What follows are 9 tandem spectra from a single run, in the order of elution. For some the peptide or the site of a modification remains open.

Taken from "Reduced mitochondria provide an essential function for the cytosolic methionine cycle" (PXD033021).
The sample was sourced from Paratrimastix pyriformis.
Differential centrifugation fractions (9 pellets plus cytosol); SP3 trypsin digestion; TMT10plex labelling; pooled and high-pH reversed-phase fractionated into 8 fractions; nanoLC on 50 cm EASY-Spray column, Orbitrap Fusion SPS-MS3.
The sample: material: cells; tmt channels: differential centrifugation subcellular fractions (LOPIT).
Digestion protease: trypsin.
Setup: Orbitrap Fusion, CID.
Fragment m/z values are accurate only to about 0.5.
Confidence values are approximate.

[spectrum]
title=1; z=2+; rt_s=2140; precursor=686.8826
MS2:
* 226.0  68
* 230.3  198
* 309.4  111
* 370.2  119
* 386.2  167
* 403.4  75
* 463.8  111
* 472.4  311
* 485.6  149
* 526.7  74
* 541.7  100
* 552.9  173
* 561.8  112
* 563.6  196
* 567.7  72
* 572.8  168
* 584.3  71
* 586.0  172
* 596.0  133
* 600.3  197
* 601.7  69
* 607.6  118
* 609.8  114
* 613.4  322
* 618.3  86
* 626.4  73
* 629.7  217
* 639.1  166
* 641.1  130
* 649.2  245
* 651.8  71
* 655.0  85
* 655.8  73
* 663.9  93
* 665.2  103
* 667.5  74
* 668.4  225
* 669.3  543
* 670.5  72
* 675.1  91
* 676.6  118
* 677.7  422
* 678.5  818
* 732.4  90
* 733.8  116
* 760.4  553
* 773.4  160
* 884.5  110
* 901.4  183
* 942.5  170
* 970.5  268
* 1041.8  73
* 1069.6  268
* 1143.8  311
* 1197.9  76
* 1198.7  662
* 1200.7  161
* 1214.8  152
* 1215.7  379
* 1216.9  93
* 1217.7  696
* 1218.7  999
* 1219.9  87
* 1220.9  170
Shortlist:
1) K(+229.16)NQC(+57.02)PIVER | 80%
2) none of these | 20%
Interpreted peaks:
ion	m/z
b8	1198.7
b4	760.4
precursor-18^2	677.7
y5	613.4
b2	472.4
b7	1069.6
b6	970.5
b3	600.3
y7	901.4
a6	942.5
y3-17	386.2
y6	773.4
a4	732.4
y3	403.4

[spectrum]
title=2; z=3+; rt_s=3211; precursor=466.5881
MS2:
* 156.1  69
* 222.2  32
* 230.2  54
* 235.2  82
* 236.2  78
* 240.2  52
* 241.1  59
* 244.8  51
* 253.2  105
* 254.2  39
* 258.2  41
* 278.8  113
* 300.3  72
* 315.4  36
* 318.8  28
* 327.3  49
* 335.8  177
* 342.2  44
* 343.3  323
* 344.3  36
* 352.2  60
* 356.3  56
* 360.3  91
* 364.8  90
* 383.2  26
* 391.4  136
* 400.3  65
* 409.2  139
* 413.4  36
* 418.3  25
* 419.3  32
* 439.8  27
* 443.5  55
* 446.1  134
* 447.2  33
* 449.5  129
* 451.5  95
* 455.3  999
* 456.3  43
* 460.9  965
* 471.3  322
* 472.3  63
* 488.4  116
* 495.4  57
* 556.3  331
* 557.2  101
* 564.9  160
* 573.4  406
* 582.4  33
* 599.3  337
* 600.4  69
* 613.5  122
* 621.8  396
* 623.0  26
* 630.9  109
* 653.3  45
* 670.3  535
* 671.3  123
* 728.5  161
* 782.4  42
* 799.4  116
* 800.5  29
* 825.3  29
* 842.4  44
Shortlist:
1) (+229.16)-LQQENFRPH | 99%
Calculated monoisotopic mass: 1396.7414 Da; Mass error: +0.7 ppm; Species: Paratrimastix pyriformis; Termini: one end was not made by the enzyme
Interpreted peaks:
ion	m/z
precursor-18^3	460.9
y5	670.3
b7^2	573.4
b8^2	621.8
b3	599.3
y4	556.3
b1	343.3
b2	471.3
y5^2	335.8
b4	728.5
y3	409.2
y6-18^2	391.4
y5 isotope	671.3
y6	799.4
y4^2	278.8
y2	253.2
y4 isotope	557.2
b4^2	364.8
y2-18	235.2
y1	156.1
b3 isotope	600.4
y6^2	400.3
b2 isotope	472.3
b6^2	495.4
y5-17	653.3
b5	842.4
y6-17	782.4
y6 isotope	800.5

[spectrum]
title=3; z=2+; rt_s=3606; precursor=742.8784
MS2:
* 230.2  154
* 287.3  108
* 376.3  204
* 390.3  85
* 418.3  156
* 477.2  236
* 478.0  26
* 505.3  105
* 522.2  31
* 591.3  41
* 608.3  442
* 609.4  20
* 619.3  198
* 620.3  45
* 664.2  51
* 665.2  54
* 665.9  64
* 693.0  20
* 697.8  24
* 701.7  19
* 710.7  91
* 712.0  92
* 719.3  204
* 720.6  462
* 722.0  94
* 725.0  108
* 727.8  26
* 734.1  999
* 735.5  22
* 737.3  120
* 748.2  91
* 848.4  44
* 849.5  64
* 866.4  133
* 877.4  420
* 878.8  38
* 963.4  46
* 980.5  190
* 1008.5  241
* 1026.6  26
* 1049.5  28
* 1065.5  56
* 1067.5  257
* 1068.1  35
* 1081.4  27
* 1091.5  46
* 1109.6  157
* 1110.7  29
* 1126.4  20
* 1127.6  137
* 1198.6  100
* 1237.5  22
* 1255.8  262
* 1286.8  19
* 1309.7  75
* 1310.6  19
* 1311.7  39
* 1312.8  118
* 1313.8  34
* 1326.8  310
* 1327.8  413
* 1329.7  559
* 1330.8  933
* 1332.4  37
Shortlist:
1) (+229.16)-GMSNEEMTK(+229.16) | 99%
Calculated monoisotopic mass: 1483.7416 Da; Mass error: +0.4 ppm; Species: Paratrimastix pyriformis; Termini: one end was not made by the enzyme
Interpreted peaks:
ion	m/z
precursor-18^2	734.1
y3	608.3
b6	877.4
y7	1067.5
b7	1008.5
a3 or y2	477.2
y1	376.3
b4	619.3
y6	980.5
b8	1109.6
b2	418.3
y5	866.4
y4	737.3
b1	287.3
b3	505.3
y8	1198.6
b5	748.2
a2	390.3
b8-18	1091.5
y6-17	963.4
b4 isotope	620.3
y5-18	848.4
b8 isotope	1110.7
y7-18	1049.5
a8	1081.4
y3 isotope	609.4

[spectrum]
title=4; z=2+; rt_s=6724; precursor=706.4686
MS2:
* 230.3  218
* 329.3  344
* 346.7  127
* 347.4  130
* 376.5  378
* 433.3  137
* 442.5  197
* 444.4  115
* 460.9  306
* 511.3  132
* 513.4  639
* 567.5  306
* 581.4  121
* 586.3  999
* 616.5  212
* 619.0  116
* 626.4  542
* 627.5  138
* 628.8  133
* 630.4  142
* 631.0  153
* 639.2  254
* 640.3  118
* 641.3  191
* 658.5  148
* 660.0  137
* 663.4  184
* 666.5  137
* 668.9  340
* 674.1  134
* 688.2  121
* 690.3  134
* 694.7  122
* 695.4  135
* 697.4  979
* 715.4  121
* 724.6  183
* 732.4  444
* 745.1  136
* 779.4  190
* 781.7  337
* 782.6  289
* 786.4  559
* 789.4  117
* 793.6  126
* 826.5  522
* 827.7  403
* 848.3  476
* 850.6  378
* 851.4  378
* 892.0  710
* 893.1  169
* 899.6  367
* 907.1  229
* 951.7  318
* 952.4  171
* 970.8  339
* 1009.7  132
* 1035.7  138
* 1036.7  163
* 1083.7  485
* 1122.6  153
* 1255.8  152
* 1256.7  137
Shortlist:
1) (+229.16)-VLAIAQ(+0.98)PIK(+229.16) | 99%
Calculated monoisotopic mass: 1410.9216 Da; Mass error: +0.8 ppm; Species: Paratrimastix pyriformis
Interpreted peaks:
ion	m/z
y3	586.3
b3	513.4
y5	786.4
b4	626.4
b6	826.5
y8	1083.7
y1	376.5
y6	899.6
b1	329.3
y7	970.8
b2	442.5
b8	1036.7
b4 isotope	627.5
y4	715.4

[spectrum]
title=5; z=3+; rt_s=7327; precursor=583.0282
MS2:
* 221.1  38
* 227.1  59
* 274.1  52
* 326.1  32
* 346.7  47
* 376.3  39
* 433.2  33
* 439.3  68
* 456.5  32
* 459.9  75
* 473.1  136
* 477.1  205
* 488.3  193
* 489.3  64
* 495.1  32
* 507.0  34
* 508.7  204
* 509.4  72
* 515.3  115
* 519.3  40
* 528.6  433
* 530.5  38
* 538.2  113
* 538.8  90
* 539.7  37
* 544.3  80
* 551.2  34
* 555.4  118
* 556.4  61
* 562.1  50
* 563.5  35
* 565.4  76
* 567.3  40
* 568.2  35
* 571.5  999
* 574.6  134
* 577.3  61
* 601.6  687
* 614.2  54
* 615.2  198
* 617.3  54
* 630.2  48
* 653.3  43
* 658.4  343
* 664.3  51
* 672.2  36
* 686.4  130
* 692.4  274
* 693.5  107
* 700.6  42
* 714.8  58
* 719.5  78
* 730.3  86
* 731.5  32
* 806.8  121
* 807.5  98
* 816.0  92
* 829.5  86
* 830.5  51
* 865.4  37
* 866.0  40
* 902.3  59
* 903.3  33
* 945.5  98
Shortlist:
1) (+229.16)-LLVHPEVIETLVR | 99%
Calculated monoisotopic mass: 1746.0606 Da; Mass error: +1.2 ppm; Species: Paratrimastix pyriformis; Termini: one end was not made by the enzyme
Interpreted peaks:
ion	m/z
y9^2	528.6
b4	692.4
y4	488.3
b3	555.4
b4 isotope	693.5
y7	829.5
y6	730.3
b6^2	459.9
b7^2	509.4
y4 isotope	489.3
y5	617.3
y2	274.1
y7 isotope	830.5
b4^2	346.7
y6 isotope	731.5

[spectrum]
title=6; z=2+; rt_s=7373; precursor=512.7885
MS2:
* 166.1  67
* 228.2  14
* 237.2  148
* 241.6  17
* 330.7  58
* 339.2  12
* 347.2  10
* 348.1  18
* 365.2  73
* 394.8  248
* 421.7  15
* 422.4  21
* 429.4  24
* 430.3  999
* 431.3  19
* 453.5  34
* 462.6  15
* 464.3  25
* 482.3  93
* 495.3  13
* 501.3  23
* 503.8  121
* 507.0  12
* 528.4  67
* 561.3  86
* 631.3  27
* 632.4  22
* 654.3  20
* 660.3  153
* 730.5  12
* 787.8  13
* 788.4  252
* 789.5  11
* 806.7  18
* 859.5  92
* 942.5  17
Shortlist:
1) (+229.16)-MTVVQAF | 99%
Calculated monoisotopic mass: 1023.5626 Da; Mass error: -0.1 ppm; Species: Paratrimastix pyriformis; Termini: one end was not made by the enzyme
Interpreted peaks:
ion	m/z
b5	788.4
b4	660.3
y2	237.2
precursor-18^2	503.8
b6	859.5
b3	561.3
y3	365.2
y1	166.1
y4	464.3
b5 isotope	789.5

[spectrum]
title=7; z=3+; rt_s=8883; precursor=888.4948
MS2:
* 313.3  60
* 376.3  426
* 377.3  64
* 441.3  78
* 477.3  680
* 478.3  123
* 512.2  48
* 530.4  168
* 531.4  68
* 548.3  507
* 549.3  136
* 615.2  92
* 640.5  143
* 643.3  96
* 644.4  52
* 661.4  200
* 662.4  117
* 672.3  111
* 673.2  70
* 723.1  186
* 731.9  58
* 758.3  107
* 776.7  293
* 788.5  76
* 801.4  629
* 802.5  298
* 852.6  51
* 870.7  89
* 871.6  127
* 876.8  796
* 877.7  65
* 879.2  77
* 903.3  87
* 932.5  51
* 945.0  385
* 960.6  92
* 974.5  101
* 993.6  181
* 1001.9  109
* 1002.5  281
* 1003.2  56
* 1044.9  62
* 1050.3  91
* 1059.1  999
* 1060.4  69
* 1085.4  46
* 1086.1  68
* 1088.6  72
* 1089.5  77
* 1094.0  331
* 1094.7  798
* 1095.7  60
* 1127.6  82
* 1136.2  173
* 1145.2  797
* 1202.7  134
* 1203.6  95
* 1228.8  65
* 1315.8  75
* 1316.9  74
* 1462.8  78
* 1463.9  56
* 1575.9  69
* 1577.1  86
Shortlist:
1) (+229.16)-GNTGLEPTQTSFLQALN(+0.98)IATK(+229.16) | 85%
2) (+229.16)-GNTGLEPTQTSFLQ(+0.98)ALNIATK(+229.16) | 10%
The fragments leave the site open.
Calculated monoisotopic mass: 2662.4583 Da; Mass error: +1.6 ppm; Species: Paratrimastix pyriformis
Interpreted peaks for the leading candidate:
ion	m/z
y2	477.3
b6	801.4
y3	548.3
y1	376.3
b19^2	1094.0
b6 isotope	802.5
y4	661.4
b12-18^2	723.1
y3-18	530.4
y3 isotope	549.3
y6-18	871.6
y2 isotope	478.3
b5	672.3
b17^2	1001.9
y5-18	758.3
y4-18	643.3
y7	960.6
b10^2	615.2
b9	1127.6
b12	1462.8
b13^2	788.5
b11	1315.8
b11 isotope	1316.9
y8	1088.6
b13	1575.9
b10	1228.8
y1 isotope	377.3
b12^2	731.9
b12 isotope	1463.9
b14^2	852.6
y15^2	932.5

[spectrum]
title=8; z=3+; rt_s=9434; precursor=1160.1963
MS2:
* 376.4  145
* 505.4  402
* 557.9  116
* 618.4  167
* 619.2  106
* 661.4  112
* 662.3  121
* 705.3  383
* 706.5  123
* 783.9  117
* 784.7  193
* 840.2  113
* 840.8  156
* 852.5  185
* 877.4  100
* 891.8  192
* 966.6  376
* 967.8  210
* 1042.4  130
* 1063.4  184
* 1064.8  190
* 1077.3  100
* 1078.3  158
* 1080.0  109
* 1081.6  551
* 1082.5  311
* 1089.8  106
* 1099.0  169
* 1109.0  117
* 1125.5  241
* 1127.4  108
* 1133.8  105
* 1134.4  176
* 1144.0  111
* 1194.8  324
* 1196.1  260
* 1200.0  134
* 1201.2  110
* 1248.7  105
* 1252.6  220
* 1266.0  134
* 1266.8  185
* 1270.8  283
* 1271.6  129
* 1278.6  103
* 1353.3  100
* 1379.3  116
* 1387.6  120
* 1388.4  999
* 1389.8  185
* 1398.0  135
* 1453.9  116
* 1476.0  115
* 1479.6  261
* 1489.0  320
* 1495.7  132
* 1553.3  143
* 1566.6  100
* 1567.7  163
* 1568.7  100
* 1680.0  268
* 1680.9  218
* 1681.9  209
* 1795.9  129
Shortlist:
1) (+229.16)-NADMSEDMQ(+0.98)QDAIDC(+57.02)ATSALDNFSIEK(+229.16) | 60%
2) (+229.16)-N(+0.98)ADMSEDMQQDAIDC(+57.02)ATSALDNFSIEK(+229.16) | 20%
3) (+229.16)-NADMSEDMQQ(+0.98)DAIDC(+57.02)ATSALDNFSIEK(+229.16) | 15%
The fragments leave the site open.
Species: Paratrimastix pyriformis
Interpreted peaks for the leading candidate:
ion	m/z
y7	1081.6
y2	505.4
y4	705.3
y6	966.6
y8	1194.8
y7 isotope	1082.5
b9	1252.6
y5	852.5
y3	618.4
y1	376.4
b11	1495.7
y4 isotope	706.5
b23^2	1387.6
y11	1453.9
b4	661.4
y9-17	1248.7
b12	1566.6
b6	877.4

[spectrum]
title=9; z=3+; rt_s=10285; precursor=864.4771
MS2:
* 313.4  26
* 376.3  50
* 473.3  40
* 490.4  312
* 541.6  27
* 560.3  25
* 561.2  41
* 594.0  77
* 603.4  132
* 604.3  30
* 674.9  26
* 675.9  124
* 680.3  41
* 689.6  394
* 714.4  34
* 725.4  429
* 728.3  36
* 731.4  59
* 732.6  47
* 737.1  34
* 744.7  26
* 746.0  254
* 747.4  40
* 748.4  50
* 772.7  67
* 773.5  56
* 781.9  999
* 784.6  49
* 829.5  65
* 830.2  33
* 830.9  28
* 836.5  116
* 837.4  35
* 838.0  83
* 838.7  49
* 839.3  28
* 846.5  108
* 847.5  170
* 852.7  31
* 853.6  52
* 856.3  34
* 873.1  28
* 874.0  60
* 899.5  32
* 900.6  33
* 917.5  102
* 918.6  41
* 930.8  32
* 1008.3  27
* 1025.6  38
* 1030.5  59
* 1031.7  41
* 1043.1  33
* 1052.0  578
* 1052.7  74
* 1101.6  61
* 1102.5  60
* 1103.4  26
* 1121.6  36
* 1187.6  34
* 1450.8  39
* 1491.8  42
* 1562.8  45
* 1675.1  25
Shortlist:
1) (+229.16)-QSDYIN(+0.98)GLANAIALADQLNK(+229.16) | 95%
Calculated monoisotopic mass: 2590.4008 Da; Mass error: +3.3 ppm; Species: Paratrimastix pyriformis
Interpreted peaks:
ion	m/z
b13^2	781.9
b18^2	1052.0
b11^2	689.6
y2	490.4
b12^2	746.0
y3	603.4
b5	836.5
y5	846.5
y6	917.5
b14^2	838.0
y8	1101.6
y4	731.4
y7	1030.5
y1	376.3
y7 isotope	1031.7
y6 isotope	918.6
b11-18^2	680.3
y2-17	473.3
b8	1121.6
b5 isotope	837.4
y4-17	714.4
y6-18	899.5
y3 isotope	604.3
b3	560.3